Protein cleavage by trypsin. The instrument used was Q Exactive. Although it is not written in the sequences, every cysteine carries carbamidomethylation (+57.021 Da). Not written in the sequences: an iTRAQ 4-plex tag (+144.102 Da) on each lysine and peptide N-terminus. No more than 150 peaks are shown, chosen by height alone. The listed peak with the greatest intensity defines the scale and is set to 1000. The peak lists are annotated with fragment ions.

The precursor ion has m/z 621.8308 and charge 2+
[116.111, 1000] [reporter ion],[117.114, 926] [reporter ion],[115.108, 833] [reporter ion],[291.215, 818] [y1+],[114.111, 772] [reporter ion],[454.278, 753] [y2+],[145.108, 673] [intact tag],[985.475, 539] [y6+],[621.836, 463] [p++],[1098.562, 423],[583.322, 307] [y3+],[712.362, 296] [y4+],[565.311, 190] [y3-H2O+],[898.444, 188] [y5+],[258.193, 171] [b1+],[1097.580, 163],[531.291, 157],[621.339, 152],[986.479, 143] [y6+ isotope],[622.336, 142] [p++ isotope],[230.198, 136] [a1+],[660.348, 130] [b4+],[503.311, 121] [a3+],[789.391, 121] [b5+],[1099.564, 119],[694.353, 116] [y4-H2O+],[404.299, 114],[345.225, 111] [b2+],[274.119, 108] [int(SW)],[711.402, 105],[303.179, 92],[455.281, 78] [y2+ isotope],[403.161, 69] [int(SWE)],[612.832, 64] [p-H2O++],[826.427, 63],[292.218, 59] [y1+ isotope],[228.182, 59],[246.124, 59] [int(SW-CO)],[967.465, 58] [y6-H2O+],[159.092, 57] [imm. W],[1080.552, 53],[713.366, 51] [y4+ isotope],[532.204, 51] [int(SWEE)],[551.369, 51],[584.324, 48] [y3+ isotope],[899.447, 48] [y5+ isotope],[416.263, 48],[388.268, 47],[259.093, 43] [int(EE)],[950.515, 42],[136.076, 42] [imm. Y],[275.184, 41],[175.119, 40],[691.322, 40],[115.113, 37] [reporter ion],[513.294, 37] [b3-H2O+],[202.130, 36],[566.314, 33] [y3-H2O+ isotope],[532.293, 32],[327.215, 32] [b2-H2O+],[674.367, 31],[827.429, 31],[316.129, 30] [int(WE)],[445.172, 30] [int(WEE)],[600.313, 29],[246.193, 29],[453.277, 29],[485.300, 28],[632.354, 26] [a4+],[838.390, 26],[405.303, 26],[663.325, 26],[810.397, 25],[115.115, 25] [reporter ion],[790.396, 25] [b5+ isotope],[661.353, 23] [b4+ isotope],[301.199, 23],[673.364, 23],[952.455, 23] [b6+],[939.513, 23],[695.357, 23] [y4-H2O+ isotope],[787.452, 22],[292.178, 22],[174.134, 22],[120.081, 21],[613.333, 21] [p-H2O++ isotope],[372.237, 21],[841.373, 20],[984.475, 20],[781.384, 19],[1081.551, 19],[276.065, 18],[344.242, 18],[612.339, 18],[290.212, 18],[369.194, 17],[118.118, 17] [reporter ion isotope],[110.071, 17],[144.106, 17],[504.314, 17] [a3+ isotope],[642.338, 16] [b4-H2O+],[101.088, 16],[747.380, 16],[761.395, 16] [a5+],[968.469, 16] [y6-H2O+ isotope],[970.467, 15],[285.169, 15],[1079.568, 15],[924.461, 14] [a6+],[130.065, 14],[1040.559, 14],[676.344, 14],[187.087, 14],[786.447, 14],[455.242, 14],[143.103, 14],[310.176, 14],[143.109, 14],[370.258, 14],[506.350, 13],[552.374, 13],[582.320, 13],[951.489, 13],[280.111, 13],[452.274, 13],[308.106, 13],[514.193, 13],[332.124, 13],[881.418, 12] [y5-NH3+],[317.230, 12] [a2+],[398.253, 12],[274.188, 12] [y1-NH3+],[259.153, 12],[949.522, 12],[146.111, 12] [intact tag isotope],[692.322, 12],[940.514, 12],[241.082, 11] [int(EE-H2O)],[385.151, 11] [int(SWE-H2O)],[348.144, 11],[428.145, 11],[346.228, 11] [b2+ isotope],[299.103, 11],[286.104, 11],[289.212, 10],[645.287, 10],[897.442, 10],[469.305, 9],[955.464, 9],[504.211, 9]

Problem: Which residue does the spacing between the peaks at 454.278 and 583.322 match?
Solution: Observed difference: 129.044. Matching residue: glutamate (E). Residue mass: 129.043.

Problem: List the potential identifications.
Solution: ISWEEYK
Probability: 99%